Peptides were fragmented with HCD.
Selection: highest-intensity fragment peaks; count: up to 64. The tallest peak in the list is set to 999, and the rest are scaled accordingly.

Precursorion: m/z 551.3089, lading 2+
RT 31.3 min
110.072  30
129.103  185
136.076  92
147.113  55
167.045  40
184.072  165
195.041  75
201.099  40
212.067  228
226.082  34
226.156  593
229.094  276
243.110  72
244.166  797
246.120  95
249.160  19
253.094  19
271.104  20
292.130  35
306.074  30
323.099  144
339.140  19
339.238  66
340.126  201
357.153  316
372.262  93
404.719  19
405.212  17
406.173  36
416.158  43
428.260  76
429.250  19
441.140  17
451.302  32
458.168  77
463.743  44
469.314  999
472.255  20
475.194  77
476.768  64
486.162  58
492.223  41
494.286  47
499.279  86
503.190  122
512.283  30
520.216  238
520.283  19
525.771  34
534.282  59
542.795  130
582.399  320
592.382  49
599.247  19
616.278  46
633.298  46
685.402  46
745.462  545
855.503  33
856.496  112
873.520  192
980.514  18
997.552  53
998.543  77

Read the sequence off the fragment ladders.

The neutral mass calculated from the precursor m/z 551.3089 and charge 2+ is 1100.603 Da.

y series | from C-terminus | start H2O + H+ (19.018):
y1 147.113: +128.095 = K
y2 244.166: +97.053 = P
y3 372.262: +128.096 = K
y4 469.314: +97.052 = P
y5 582.399: +113.085 = L/I
y6 745.462: +163.063 = Y
y7 873.520: +128.058 = Q
From the last y ion to the intact peptide (MH+): 228.09 = possibly M + P, or N + N

b ions, from the N-terminus, starting at a proton (1.007):
b2 229.094: +228.087 = possibly M + P, or N + N
b3 357.153: +128.059 = Q
b4 520.216: +163.063 = Y
b5 633.298: +113.082 = L/I

That gives <228.087>QYLPKPK; these steps do not settle the rest. Each L may be isoleucine.

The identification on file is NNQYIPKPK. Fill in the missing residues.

Gap 228.087 -> NN (228.086)
Total: 1100.598 Da calculated, 1100.603 Da from the precursor.

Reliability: firm
Annotation: 129.103 [y1-H2O]; 136.076 [imm. Y]; 147.113 [y1]; 201.099 [a2]; 212.067 [b2-NH3]; 226.156 [y2-H2O]; 229.094 [b2]; 243.110 [int(NQ)]; 244.166 [y2]; 292.130 [int(QY)]; 339.140 [b3-H2O]; 339.238 [int(IPK)]; 340.126 [b3-NH3]; 357.153 [b3]; 372.262 [y3]; 405.212 [int(QYI)]; 406.173 [int(NQY)]; 451.302 [y4-H2O]; 469.314 [y4]; 492.223 [a4]; 494.286 [y8++]; 503.190 [b4-NH3]; 520.216 [b4]; 542.795 [precursor-NH3++]; 582.399 [y5]; 616.278 [b5-NH3]; 633.298 [b5]; 745.462 [y6]; 856.496 [y7-NH3]; 873.520 [y7]